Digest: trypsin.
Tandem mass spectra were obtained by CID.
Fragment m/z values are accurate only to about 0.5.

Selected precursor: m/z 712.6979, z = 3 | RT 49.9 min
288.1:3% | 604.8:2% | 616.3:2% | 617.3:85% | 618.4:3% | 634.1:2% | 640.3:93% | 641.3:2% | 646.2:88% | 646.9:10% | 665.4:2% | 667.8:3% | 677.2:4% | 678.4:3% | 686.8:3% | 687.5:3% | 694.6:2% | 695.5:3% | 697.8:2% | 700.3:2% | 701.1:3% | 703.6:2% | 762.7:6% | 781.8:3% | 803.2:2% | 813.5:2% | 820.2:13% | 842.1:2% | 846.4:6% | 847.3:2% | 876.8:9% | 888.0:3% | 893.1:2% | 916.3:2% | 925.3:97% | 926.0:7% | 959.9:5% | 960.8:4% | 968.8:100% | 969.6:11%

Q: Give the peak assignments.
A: y10^2 at 604.8, y11^2 at 640.3, y14^2 at 820.2, y15^2 at 876.8, y16^2 at 925.3, y16^3 at 617.3, y17^2 at 968.8, y17^3 at 646.2, b3 at 288.1

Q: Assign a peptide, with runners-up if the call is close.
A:
1) SLSPLDEDAIFTSLEKTNR [0.99]

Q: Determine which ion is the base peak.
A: The signal at m/z 968.8 corresponds to y17^2, namely the last 17 residues (SPLDEDAIFTSLEKTNR), charge 2+.